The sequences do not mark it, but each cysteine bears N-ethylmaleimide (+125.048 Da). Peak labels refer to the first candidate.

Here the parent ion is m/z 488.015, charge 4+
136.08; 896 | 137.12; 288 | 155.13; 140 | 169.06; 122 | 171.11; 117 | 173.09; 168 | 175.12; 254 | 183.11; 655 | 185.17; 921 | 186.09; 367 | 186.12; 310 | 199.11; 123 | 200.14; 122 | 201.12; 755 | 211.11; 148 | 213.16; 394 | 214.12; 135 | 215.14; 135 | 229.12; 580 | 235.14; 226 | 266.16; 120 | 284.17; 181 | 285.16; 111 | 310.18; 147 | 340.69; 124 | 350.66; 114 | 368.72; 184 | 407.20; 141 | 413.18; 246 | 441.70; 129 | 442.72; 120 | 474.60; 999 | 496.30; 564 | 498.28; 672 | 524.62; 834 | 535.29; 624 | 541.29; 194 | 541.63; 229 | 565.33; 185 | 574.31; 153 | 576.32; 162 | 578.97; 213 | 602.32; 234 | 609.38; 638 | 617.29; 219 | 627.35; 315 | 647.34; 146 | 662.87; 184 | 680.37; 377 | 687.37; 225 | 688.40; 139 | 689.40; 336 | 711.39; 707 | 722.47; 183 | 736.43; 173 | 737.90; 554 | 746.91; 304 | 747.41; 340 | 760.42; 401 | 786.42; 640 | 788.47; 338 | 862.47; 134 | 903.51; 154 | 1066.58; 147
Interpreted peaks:
* 175.12 = y1
* 496.30 = y4
* 609.38 = y5
* 722.47 = y6
* 627.35 = y10²⁺
* 662.87 = y11²⁺
* 711.39 = y12²⁺
* 474.60 = y12³⁺
* 746.91 = y13²⁺
* 498.28 = y13³⁺
* 541.29 = y14³⁺
* 574.31 = y15³⁺
* 229.12 = b2
* 211.11 = b2-H2O
* 310.18 = b3-H2O
* 201.12 = a2
* 541.63 = y14³⁺+i
* 747.41 = y13²⁺+i
Top hit: EVVEAPAHEQHLIALHR, almost certain
Modified residues: none | Formula: C86H137N27O25 | Intensity explained: 36% | Bonds covered: 10 of 16 | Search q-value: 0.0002 | Protein match: LD12115p (Dmel\CG7289, Q9VQ60) | Position in protein: 572-588 | Organism: Drosophila melanogaster | Measured neutral mass: 1948.031 Da | Residues whose order the peaks leave open: E1-V2, H8-H11, A14-H16

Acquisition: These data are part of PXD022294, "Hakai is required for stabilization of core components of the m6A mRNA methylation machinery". The sample derives from Drosophila melanogaster. The sample: strain: S2R+; material: cells; silac mix: Hakai knockdown (heavy) vs lacZ control knockdown (light), forward. The proteins were cleaved with trypsin. Precursors were fragmented using HCD; instrument: Q Exactive Plus.